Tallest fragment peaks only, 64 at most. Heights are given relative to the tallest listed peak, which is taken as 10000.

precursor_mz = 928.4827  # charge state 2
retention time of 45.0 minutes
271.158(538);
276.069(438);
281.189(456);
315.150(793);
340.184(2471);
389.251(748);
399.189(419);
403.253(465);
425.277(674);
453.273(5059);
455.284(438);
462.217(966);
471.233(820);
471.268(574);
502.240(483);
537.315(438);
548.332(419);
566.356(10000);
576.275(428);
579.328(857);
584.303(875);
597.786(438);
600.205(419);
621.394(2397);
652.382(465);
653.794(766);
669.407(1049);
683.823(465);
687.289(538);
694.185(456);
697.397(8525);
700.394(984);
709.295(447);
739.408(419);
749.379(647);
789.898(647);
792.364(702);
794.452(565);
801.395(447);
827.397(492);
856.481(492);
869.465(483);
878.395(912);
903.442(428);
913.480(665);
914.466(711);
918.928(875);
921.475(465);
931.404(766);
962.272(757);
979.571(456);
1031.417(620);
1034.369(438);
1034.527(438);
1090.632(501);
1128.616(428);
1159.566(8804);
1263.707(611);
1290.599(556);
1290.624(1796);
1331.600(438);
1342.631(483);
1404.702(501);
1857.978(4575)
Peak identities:
y4	462.217
y8	878.395
y11	1159.566
y12	1290.599
b3	340.184
b4	453.273
b5	566.356
b6	697.397
b7	794.452
b12	1263.707
a4	425.277
Top candidate: PIEILMPALSPTMEEGK (99%)
Precursor mass error: +2.0 ppm
Explained intensity: 51%
Bonds covered: 8 of 16
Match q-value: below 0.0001
Taxon: Brucella abortus

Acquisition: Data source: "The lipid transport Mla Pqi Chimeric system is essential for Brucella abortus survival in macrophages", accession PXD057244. Sampled organism(s): Brucella abortus. Cells lysed with DDM buffer and sonicated; avidin blocking; MpcA-StrepTag affinity purification on MagStrep XT beads; FASP tryptic digestion; LC-MS/MS on a timsTOF Pro. Sample details: material: cell lysate; extract: Strep-tag affinity pull-down of MpcA (MagStrep XT beads). Enzymatic digestion was performed using trypsin. Mass spectrometer: timsTOF Pro.